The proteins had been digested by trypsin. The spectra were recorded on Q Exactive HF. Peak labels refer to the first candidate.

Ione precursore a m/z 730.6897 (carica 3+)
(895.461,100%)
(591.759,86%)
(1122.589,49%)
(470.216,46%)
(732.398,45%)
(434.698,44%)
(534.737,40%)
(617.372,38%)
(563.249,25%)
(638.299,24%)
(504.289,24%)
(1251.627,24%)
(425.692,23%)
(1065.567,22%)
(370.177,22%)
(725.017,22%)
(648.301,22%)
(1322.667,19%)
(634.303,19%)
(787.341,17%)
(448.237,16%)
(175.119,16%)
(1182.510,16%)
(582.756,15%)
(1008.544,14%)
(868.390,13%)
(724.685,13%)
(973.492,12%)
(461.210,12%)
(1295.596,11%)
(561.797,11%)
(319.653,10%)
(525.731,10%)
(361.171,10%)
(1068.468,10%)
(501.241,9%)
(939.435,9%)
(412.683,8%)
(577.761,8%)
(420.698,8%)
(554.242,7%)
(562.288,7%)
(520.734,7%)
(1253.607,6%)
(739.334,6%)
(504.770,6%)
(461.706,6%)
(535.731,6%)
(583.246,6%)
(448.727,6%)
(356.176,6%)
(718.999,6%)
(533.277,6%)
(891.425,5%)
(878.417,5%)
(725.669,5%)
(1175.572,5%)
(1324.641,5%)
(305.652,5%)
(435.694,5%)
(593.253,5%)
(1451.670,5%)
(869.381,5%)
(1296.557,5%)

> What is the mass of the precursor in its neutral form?
The neutral mass is 2189.047 Da, from (m/z − 1.00728) × 3.

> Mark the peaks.
y1 175.119, y4 504.289, y5 617.372, y6 732.398, y7 895.461, y7++ 448.237, y8 1008.544, y9 1065.567, y10 1122.589, y10++ 561.797, y11 1251.627, y12 1322.667, b5 501.241, b6 638.299, b6++ 319.653, b7++ 370.177, b8 868.390, b8++ 434.698, b9 939.435, b9++ 470.216, b10 1068.468, b10++ 534.737, b11++ 563.249, b12 1182.510, b12++ 591.759, b13 1295.596, b13++ 648.301, b15++ 787.341, b7-H2O++ 361.171, b8-H2O++ 425.692, b9-H2O++ 461.210, b9-NH3++ 461.706, b10-H2O++ 525.731, b11-H2O++ 554.242, b12-H2O++ 582.756, b12-NH3++ 583.246, parent-H2O+++ 724.685, parent-NH3+++ 725.017

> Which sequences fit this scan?
GTRGEHTEAEGGIYDISNKR - confident

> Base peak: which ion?
The peak at m/z 895.461 is assigned to y7, which represents the last 7 residues (YDISNKR), charge 1+.